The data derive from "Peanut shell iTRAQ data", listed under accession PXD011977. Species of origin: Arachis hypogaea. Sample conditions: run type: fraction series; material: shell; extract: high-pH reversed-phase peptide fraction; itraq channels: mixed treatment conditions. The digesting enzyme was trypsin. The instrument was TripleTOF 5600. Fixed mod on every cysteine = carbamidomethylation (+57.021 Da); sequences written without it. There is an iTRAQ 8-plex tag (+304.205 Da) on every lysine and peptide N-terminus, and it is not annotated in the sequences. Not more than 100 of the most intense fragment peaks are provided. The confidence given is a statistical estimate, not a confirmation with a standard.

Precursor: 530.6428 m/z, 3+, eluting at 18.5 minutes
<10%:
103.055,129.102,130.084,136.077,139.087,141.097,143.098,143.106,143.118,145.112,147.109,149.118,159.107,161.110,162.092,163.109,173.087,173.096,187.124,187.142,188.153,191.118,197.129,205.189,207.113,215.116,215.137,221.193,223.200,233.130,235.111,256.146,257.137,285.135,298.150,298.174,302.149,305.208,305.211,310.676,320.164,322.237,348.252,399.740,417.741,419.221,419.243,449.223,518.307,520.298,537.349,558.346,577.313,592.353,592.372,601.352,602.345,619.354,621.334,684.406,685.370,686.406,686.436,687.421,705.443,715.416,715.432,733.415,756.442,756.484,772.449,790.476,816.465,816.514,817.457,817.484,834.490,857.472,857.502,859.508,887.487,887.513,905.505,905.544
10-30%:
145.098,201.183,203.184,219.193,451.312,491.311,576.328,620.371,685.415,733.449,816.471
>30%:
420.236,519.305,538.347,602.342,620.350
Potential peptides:
#1 DVTITAFSK (0.99)
Chemical formula: C58[13C]14H120N16[15N]2O21
Theoretical neutral mass: 1588.9286 Da
Precursor error: -13.8 ppm
Explained intensity: 54%
Backbone bonds with an ion: 8 of 8
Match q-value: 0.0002
Precursor neutral mass: 1588.907 Da
Residues whose order the peaks leave open: none
What each peak is: y1 at 451.312, y2 at 538.347, y3 at 685.415, y4 at 756.442, y5 at 857.502, b1 at 420.236, b2 at 519.305, b3 at 620.350, b4 at 733.449, b5 at 834.490, b6 at 905.505, b3-18 at 602.345, b4-18 at 715.432, b5-18 at 816.471, b6-18 at 887.513, a2 at 491.311, a3 at 592.353, a4 at 705.443, internal TI-28 at 187.142, internal TI-18 at 197.129, internal TI at 215.137, whole tag at 305.211